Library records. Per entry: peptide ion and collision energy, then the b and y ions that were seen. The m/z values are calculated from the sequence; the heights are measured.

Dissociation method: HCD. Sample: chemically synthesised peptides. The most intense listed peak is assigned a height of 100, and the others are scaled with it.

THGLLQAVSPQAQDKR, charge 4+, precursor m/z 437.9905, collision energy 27
465.244(100%) (y8²⁺)
421.728(90%) (y7²⁺)
550.296(46%) (y10²⁺)
522.303(35%) (b5)
303.214(34%) (y2)
514.778(32%) (y9²⁺)
409.219(31%) (b4)
721.399(24%) (b7)
650.362(22%) (b6)
617.337(18%) (y5)
842.448(16%) (y7)
296.135(10%) (b3)
325.685(10%) (b6²⁺)
175.119(9%) (y1)
239.114(9%) (b2)
361.203(8%) (b7²⁺)
745.395(8%) (y6)
929.480(8%) (y8)
281.487(7%) (y7³⁺)
546.299(7%) (y4)
373.201(6%) (y6²⁺)
310.498(3%) (y8³⁺)
418.241(3%) (y3)
261.655(2%) (b5²⁺)
454.253(2%) (b9²⁺)
820.468(1%) (b8)
1028.548(1%) (y9)

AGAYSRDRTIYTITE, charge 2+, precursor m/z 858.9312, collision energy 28
721.326(100%) (b7)
785.405(100%) (b14²⁺)
996.536(100%) (y8)
249.108(50%) (y2)
734.881(50%) (b13²⁺)
794.902(50%) (y13²⁺)

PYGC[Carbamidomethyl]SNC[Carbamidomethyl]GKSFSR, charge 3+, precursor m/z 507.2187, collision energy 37
496.251(100%) (y4)
681.368(63%) (y6)
630.266(55%) (y11²⁺)
1042.474(47%) (y9)
841.398(43%) (y7)
175.119(36%) (y1)
955.441(30%) (y8)
711.798(26%) (y12²⁺)
601.756(25%) (y10²⁺)
409.219(23%) (y3)
521.740(22%) (y9²⁺)
262.151(18%) (y2)
624.346(18%) (y5)
421.203(14%) (y7²⁺)
261.123(13%) (b2)
318.145(7%) (b3)
1259.526(6%) (y11)
478.175(4%) (b4)
679.250(3%) (b6)
1202.504(3%) (y10)
341.188(2%) (y6²⁺)
565.208(2%) (b5)

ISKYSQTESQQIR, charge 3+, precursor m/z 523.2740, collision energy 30
631.352(100%) (y5)
727.865(61%) (y12²⁺)
760.395(33%) (y6)
861.442(26%) (y7)
416.262(21%) (y3)
544.320(21%) (y4)
684.349(15%) (y11²⁺)
175.119(12%) (y1)
288.203(9%) (y2)
1076.533(9%) (y9)
1239.596(9%) (y10)
201.123(8%) (b2)
707.372(6%) (b6)
808.420(5%) (b7)
316.180(4%) (y5²⁺)
989.501(4%) (y8)
492.282(3%) (b4)
579.314(3%) (b5)
329.218(1%) (b3)
354.190(1%) (b6²⁺)
937.463(1%) (b8)

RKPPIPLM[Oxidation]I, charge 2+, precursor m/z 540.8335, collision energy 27
592.393(100%) (b5)
489.274(65%) (y4)
475.286(60%) (b8²⁺)
279.137(37%) (y2)
802.530(32%) (b7)
401.769(23%) (b7²⁺)
285.203(9%) (b2)
345.227(8%) (b6²⁺)
796.464(8%) (y7)
392.221(4%) (y3)
689.446(4%) (b6)
296.700(3%) (b5²⁺)
949.565(3%) (b8)
699.411(2%) (y6)
132.102(1%) (y1)

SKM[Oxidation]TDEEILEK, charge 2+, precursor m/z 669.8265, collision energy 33
216.134(100%) (b2)
147.113(59%) (y1)
976.483(55%) (y8)
1123.519(51%) (y9)
276.155(47%) (y2)
389.239(46%) (y3)
950.414(27%) (b8)
760.409(24%) (y6)
837.329(24%) (b7)
875.436(22%) (y7)
502.324(20%) (y4)
626.310(19%) (y10²⁺)
363.170(16%) (b3)
631.366(12%) (y5)
1063.498(12%) (b9)
579.244(11%) (b5)
1192.540(6%) (b10)
708.287(5%) (b6)
419.168(3%) (b7²⁺)
475.710(3%) (b8²⁺)
464.217(2%) (b4)
562.263(2%) (y9²⁺)
596.774(2%) (b10²⁺)

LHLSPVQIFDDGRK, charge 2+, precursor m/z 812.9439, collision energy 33
251.150(100%) (b2)
364.234(40%) (b3)
1174.621(35%) (y10)
1261.654(33%) (y11)
1374.738(26%) (y12)
360.235(17%) (y3)
451.266(11%) (b4)
475.262(11%) (y4)
756.402(8%) (y13²⁺)
737.358(6%) (y6)
978.500(5%) (y8)
850.442(4%) (y7)
147.113(3%) (y1)
590.289(3%) (y5)
587.814(2%) (y10²⁺)
687.872(2%) (y12²⁺)
775.446(2%) (b7)
1077.569(2%) (y9)

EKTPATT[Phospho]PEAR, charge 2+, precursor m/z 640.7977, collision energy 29
922.403(100%) (y8)
359.193(61%) (b3)
472.251(53%) (y4)
461.705(39%) (y8²⁺)
258.145(37%) (b2)
1023.451(21%) (y9)
512.229(18%) (y9²⁺)
246.156(13%) (y2)
754.313(9%) (y6)
576.276(6%) (y10²⁺)
653.265(4%) (y5)
175.119(3%) (y1)

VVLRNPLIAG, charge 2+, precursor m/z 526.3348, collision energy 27
792.509(100%) (b7)
905.593(55%) (b8)
396.758(36%) (b7²⁺)
147.076(33%) (y2)
340.216(33%) (b6²⁺)
582.372(23%) (b5)
453.300(19%) (b8²⁺)
853.525(14%) (y8)
260.160(10%) (y3)
199.144(9%) (b2)
488.819(4%) (b9²⁺)
291.690(3%) (b5²⁺)
468.329(2%) (b4)
470.297(2%) (y5)
740.441(2%) (y7)
679.425(1%) (b6)

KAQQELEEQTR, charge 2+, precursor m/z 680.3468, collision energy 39
1231.591(100%) (y10)
904.437(79%) (y7)
775.394(74%) (y6)
1032.496(74%) (y8)
662.310(56%) (y5)
175.119(43%) (y1)
533.268(39%) (y4)
1160.554(39%) (y9)
404.225(29%) (y3)
200.139(21%) (b2)
276.167(19%) (y2)
328.198(19%) (b3)